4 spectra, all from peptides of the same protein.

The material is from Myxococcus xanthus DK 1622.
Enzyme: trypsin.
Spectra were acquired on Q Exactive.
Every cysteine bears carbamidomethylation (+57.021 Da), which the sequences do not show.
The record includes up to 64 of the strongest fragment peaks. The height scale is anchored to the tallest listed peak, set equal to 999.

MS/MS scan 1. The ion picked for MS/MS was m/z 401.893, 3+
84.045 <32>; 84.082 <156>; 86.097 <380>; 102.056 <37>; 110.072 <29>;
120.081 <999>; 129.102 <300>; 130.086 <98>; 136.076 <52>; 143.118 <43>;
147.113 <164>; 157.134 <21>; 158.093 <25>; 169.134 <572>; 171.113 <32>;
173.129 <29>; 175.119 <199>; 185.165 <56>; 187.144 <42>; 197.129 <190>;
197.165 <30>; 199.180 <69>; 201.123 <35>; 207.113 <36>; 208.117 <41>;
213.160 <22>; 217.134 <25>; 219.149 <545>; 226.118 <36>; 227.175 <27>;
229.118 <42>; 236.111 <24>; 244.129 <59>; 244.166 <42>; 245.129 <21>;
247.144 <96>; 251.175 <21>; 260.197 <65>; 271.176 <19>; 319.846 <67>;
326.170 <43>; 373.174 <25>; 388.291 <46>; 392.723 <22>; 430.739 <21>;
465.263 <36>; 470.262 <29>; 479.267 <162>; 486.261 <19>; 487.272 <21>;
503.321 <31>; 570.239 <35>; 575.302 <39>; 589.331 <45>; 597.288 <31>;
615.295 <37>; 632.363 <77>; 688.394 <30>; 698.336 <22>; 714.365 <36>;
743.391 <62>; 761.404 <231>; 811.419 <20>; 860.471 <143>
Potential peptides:
1) VFPVEEDKLK, probability 0.99
Assignments: 147.113 (y1), 260.197 (y2), 388.291 (y3), 503.321 (y4), 632.363 (y5), 761.404 (y6), 860.471 (y7), 430.739 (y7(2+)), 479.267 (y8(2+)), 319.846 (y8(3+)), 247.144 (b2), 129.102 (y1-H2O), 130.086 (y1-NH3), 743.391 (y6-H2O), 470.262 (y8-H2O(2+)), 219.149 (a2), 169.134 (internal PV-CO), 197.129 (internal PV), 201.123 (internal VE-CO), 217.134 (internal FP-CO), 229.118 (internal VE), 244.129 (internal DK), 245.129 (internal FP), 326.170 (internal PVE), 373.174 (internal EDK), 570.239 (internal PVEED), 698.336 (internal PVEEDK), 84.045 (imm E-H2O), 84.082 (imm K-NH3), 86.097 (imm L/I), 102.056 (imm E), 120.081 (imm F)

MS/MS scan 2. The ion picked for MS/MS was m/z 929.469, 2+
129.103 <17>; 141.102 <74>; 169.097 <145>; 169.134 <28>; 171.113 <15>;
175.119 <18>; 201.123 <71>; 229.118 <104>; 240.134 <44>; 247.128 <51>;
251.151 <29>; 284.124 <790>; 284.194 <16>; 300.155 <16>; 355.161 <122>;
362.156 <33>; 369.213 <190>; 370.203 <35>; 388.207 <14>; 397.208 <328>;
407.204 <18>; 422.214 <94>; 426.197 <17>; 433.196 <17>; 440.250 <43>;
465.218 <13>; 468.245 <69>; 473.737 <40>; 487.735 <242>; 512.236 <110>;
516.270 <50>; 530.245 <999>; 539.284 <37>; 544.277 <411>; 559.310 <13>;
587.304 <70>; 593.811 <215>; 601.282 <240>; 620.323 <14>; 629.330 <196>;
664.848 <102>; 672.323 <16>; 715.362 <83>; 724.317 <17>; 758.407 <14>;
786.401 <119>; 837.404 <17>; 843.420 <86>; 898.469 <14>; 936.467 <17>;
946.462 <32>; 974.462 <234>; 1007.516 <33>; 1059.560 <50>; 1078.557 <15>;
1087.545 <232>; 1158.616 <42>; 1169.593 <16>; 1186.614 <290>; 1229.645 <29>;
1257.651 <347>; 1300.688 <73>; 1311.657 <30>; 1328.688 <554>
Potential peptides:
1) HLHQAQAGMLVAAPADLD, probability 0.99
Assignments: 247.128 (y2), 362.156 (y3), 433.196 (y4), 530.245 (y5), 601.282 (y6), 672.323 (y7), 251.151 (b2), 388.207 (b3), 516.270 (b4), 587.304 (b5), 715.362 (b6), 786.401 (b7), 843.420 (b8), 974.462 (b9), 487.735 (b9(2+)), 1087.545 (b10), 544.277 (b10(2+)), 1186.614 (b11), 593.811 (b11(2+)), 1257.651 (b12), 629.330 (b12(2+)), 1328.688 (b13), 664.848 (b13(2+)), 229.118 (y2-H2O), 512.236 (y5-H2O), 1169.593 (b11-NH3), 620.323 (b12-H2O(2+)), 1311.657 (b13-NH3), 559.310 (a5), 758.407 (a7), 946.462 (a9), 1158.616 (a11), 1300.688 (a13), 141.102 (internal AP-CO), 169.097 (internal AP), 171.113 (internal VA), 240.134 (internal AAP), 284.124 (internal PAD), 284.194 (internal LVA), 300.155 (internal ADL), 355.161 (internal APAD), 397.208 (internal PADL), 465.218 (internal HQAQ)

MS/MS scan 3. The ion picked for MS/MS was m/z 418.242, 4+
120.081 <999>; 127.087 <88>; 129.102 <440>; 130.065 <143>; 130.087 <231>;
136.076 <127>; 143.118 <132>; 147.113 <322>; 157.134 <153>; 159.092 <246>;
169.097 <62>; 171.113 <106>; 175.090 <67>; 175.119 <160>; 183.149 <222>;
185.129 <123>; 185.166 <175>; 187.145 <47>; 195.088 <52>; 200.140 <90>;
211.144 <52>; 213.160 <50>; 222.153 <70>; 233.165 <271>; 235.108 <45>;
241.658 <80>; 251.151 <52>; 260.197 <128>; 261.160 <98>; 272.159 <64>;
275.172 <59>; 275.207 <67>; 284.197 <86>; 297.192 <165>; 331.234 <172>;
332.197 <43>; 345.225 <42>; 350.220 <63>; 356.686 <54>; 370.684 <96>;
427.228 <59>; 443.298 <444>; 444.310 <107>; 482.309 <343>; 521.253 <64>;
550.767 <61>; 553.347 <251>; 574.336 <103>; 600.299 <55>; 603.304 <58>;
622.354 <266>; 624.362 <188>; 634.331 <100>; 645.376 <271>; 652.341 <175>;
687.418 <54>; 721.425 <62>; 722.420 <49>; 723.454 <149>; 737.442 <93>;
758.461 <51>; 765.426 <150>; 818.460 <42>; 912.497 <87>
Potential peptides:
1) VIHGSTGLFIAMPAKK, probability 0.99
Assignments: 147.113 (y1), 275.207 (y2), 443.298 (y4), 222.153 (y4(2+)), 574.336 (y5), 645.376 (y6), 758.461 (y7), 213.160 (b2), 350.220 (b3), 652.341 (b7), 765.426 (b8), 912.497 (b9), 129.102 (y1-H2O), 130.087 (y1-NH3), 634.331 (b7-H2O), 185.166 (a2), 272.159 (internal TGL), 297.192 (internal PAK), 332.197 (internal FIA), 120.081 (imm F)
Looks chimeric with: VASHAHHLMGWLALK (4+), giving 171.113 (b2), 260.197 (y2), 331.234 (y3), 603.304 (b6), 687.418 (y6), 818.460 (y7)

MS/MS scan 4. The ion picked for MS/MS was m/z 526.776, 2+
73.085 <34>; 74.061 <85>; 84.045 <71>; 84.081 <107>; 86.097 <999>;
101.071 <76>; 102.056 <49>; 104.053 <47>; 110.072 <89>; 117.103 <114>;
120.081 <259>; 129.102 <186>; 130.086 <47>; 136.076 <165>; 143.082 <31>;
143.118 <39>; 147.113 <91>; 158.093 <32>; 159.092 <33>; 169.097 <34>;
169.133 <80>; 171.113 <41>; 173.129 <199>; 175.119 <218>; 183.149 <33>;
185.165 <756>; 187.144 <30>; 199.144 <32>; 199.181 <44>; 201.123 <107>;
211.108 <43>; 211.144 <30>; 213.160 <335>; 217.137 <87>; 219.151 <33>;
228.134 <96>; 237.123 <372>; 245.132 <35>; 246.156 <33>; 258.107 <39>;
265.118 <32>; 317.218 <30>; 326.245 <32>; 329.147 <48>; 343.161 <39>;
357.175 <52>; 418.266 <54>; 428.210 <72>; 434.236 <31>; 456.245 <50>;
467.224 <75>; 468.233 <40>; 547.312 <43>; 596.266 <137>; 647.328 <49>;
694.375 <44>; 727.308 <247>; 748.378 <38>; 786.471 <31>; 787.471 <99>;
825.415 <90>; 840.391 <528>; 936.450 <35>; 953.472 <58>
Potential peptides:
1) VILMEYER, probability 0.99
Assignments: 175.119 (y1), 467.224 (y3), 596.266 (y4), 727.308 (y5), 840.391 (y6), 953.472 (y7), 213.160 (b2), 326.245 (b3), 158.093 (y1-NH3), 936.450 (y7-NH3), 468.233 (y7-H2O(2+)), 185.165 (a2), 217.137 (internal LM-CO), 245.132 (internal LM), 84.045 (imm E-H2O), 86.097 (imm L/I), 102.056 (imm E), 104.053 (imm M), 136.076 (imm Y)

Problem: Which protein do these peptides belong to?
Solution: Putative septation protein SpoVG (spoVG, Q1D295).

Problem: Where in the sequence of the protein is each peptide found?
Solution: VFPVEEDKLK (8-17), VIHGSTGLFIAMPAKK (35-50), VILMEYER (74-81), HLHQAQAGMLVAAPADLD (82-99).

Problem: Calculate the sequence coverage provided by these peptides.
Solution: The peptides include 52 of the 99 residues of the protein (53%).